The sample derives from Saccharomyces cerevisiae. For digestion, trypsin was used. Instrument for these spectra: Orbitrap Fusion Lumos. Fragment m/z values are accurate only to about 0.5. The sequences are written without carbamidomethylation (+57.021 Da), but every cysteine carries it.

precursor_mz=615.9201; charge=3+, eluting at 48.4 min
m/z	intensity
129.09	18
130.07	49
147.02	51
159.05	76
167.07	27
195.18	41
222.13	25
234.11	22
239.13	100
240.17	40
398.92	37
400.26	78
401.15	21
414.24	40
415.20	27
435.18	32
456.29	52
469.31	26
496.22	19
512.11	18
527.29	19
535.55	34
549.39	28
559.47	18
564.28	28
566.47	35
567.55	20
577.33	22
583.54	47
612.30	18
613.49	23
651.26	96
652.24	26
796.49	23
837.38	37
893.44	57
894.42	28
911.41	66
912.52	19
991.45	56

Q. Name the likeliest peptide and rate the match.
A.
* RKDPDS(ph)DDWSESNSK [0.99]

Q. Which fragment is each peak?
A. 651.26 y6; 400.26 b3; 159.05 imm W; 911.41 b8-H3PO4; 456.29 b8-H3PO4 2+; 147.02 y1; 130.07 y1-NH3; 583.54 parent-H3PO4 3+; 837.38 y7; 398.92 b7-H3PO4 2+; 435.18 y4; 549.39 b9-H3PO4 2+; 564.28 y5; 469.31 a4; 652.24 y6 iso1; 796.49 y14-H3PO4 2+; 234.11 y2; 401.15 b3 iso1; 496.22 b8-H2O 2+; 912.52 b8-H3PO4 iso1; 129.09 a1 or y1-H2O; 612.30 b5

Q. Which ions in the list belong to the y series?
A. y1, y2, y4, y5, y6 and y7.

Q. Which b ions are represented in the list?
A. b3 and b5.